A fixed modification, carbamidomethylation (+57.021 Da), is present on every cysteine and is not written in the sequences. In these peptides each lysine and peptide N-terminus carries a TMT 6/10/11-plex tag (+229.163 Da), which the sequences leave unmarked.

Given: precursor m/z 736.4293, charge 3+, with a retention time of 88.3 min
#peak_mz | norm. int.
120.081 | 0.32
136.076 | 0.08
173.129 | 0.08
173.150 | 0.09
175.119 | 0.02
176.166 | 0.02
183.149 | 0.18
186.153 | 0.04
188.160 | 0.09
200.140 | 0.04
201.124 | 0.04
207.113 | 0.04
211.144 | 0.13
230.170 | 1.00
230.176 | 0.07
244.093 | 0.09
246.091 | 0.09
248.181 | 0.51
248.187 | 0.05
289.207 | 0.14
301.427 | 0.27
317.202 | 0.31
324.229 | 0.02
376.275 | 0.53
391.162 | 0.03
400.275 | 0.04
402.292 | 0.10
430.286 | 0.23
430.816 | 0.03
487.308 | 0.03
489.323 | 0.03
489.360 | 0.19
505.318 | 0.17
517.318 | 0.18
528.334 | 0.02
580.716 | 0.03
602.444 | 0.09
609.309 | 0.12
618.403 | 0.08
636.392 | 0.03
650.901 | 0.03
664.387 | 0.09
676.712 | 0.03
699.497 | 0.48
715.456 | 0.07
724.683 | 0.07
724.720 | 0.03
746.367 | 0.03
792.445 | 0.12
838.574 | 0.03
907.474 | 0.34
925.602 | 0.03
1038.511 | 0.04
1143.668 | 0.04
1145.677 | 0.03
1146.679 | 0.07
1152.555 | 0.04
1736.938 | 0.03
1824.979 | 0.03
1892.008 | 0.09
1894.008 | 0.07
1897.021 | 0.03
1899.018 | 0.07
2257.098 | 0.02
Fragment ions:
- 376.28: y1 +K
- 489.36: y2 +L
- 602.44: y3 +L
- 699.50: y4 +P
- 650.90: y9^2+
- 317.20: b1 +S
- 430.29: b2 +L
- 517.32: b3 +S
- 664.39: b4 +F
- 792.45: b5 +Q
- 907.47: b6 +D
- 1038.51: b7 +M
- 1152.56: b8 +N
- 838.57: y5-17
- 925.60: y6-17
- 289.21: a1
- 402.29: a2
- 489.32: a3
- 636.39: a4
- 173.13: int LS-28
- 183.15: int PL-28
- 201.12: int LS
- 211.14: int PL
- 244.09: int QD
- 246.09: int MN
- 324.23: int PLL
- 391.16: int FQD
- 120.08: imm F
- 230.17: cleaved tag
Top candidate: SLSFQDMNLSRPLLK
Confidence: secure
Other contenders: n/a
Molecular formula: C93[13C]8H169N23[15N]2O27S; Precursor error: +5.0 ppm; Intensity explained: 66%; Backbone bonds with an ion: 12 of 14; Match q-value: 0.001; Species: Mus musculus; Order not shown by the fragments: L9-R11

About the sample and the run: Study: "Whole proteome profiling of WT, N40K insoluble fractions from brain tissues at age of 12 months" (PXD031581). Species: Mus musculus. Experimental condition: run type: fraction series; material: hippocampus; time: 12 months of age; extract: RIPA-insoluble fraction (8 M urea, 2% SDS); tmt mix: wild type and N40K transgenic; fraction: 32. The digesting enzyme was trypsin. Fragment spectra were generated by HCD and measured on Q Exactive HF.